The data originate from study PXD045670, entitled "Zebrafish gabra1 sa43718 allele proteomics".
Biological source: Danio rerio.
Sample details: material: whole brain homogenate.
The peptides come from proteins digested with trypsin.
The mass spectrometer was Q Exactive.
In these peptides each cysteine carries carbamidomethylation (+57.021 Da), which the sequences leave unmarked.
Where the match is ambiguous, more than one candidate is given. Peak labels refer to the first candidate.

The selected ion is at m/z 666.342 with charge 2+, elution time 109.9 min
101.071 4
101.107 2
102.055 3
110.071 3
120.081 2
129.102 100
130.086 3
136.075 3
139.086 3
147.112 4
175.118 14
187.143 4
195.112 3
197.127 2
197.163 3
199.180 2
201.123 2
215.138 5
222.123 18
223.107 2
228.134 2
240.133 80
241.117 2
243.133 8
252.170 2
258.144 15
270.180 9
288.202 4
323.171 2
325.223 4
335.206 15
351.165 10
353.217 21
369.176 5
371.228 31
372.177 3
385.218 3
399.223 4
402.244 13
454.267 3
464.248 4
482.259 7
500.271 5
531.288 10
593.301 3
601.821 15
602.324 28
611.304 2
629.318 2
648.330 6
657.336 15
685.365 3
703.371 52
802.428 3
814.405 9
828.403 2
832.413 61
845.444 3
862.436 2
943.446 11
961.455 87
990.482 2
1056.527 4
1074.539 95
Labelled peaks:
  175.118 y1
  288.202 y2
  402.244 y3
  531.288 y4
  602.324 y5
  703.371 y6
  832.413 y7
  961.455 y8
  1074.539 y9
  601.821 y10++
  258.144 b2
  371.228 b3
  500.271 b4
  629.318 b5
  385.218 y3-NH3
  685.365 y6-H2O
  814.405 y7-H2O
  943.446 y8-H2O
  1056.527 y9-H2O
  593.301 y10-NH3++
  240.133 b2-H2O
  241.117 b2-NH3
  353.217 b3-H2O
  482.259 b4-H2O
  611.304 b5-H2O
  102.055 a1
  657.336 precursor-H2O++
  215.138 internal LE-CO
  228.134 internal NL
  243.133 internal LE
  372.177 internal LEE
  101.107 Imm-K
Interpretation: EKLEETAENLR
Assignment confidence: 0.99
Mods: none
Calculated monoisotopic mass: 1330.6729 Da
Share of listed intensity explained: 73%
Bond coverage: 10 of 10
Species: Danio rerio
Observed mass: 1330.669 Da
Residues the ladder does not order: none